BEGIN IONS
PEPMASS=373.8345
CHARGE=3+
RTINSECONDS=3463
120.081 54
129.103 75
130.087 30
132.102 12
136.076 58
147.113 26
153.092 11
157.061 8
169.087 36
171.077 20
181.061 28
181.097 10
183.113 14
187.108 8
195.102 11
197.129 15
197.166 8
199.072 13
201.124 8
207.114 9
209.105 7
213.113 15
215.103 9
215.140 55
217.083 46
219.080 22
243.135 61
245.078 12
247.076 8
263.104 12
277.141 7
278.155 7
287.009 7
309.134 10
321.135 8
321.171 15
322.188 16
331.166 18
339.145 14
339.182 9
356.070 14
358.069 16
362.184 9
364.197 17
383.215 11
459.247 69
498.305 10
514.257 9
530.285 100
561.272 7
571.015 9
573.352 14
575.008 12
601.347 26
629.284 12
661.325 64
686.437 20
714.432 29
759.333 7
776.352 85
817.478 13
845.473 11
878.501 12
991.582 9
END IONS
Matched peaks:
322.188,y2
459.247,y3
530.285,y4
661.325,y5
331.166,y5++
776.352,y6
245.078,b2
759.333,y6-NH3
217.083,a2
120.081,F immonium
Match: DEVDMAHRF 99%
Formula: C47H70N14O16S
Monoisotopic mass: 1118.4815 Da
Precursor mass error: +0.2 ppm
Backbone bonds with an ion: 6 of 8
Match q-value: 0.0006
Protein: ADP-ribosylhydrolase ARH3 (ADPRS, Q9NX46)
Protein positions: 96-104
Taxon: Homo sapiens
Measured neutral mass: 1118.482 Da
Order taken from the database: D1-E2, R8-F9

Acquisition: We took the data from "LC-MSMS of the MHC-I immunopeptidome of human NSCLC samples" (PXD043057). In terms of species, the sample is from Homo sapiens. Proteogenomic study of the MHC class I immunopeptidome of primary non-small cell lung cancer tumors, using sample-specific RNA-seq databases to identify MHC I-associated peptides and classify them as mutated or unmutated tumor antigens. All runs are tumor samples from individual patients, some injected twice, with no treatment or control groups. Sample details: material: lung tumor tissue; clinical group: non-small cell lung carcinoma; extract: MHC class I immunoprecipitation (W6/32), eluted peptides. The workflow contained no protease digestion step. Acquisition instrument: orbitrap.